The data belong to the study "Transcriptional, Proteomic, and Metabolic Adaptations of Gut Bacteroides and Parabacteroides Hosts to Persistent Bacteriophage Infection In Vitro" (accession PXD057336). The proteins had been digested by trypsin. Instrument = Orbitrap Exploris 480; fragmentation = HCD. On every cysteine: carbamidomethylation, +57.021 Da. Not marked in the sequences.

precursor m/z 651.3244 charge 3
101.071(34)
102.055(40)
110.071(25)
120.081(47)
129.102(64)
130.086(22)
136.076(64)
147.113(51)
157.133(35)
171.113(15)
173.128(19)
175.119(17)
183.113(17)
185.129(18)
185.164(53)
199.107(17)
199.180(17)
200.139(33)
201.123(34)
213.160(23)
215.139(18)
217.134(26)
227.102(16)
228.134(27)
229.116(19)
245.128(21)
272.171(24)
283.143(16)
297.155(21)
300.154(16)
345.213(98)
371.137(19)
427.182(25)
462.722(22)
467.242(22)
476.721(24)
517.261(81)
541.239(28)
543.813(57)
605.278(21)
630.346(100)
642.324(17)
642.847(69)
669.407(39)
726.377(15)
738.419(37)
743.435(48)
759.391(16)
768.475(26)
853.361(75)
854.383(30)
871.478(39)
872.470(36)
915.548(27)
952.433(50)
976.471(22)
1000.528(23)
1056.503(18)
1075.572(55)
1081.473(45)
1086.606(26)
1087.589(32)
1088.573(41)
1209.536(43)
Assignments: 147.113 (y1 +K) | 345.213 (y3 +PT) | 517.261 (y5 +GD) | 630.346 (y6 +L) | 743.435 (y7 +L) | 871.478 (y8 +Q) | 1000.528 (y9 +E) | 467.242 (b3 +YFR) | 853.361 (b6 +PCE) | 427.182 (b6^2) | 952.433 (b7 +V) | 476.721 (b7^2) | 1081.473 (b8 +E) | 541.239 (b8^2) | 1209.536 (b9 +Q) | 605.278 (b9^2) | 129.102 (y1-H2O) | 130.086 (y1-NH3) | 283.143 (a2) | 171.113 (int(LG)) | 199.107 (int(PT)) | 201.123 (int(EV-CO)) | 229.116 (int(EV)) | 101.071 (imm Q) | 102.055 (imm E) | 120.081 (imm F) | 136.076 (imm Y)
Match: YFRPCEVEQLLGDPTK
Chance of being right: 0.99
Mods: only the fixed ones
Molecular formula: C87H134N22O27S
Calculated monoisotopic mass: 1950.9509 Da
Matched intensity: 53%
Bond coverage: 9 of 15
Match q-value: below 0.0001
Observed mass: 1950.951 Da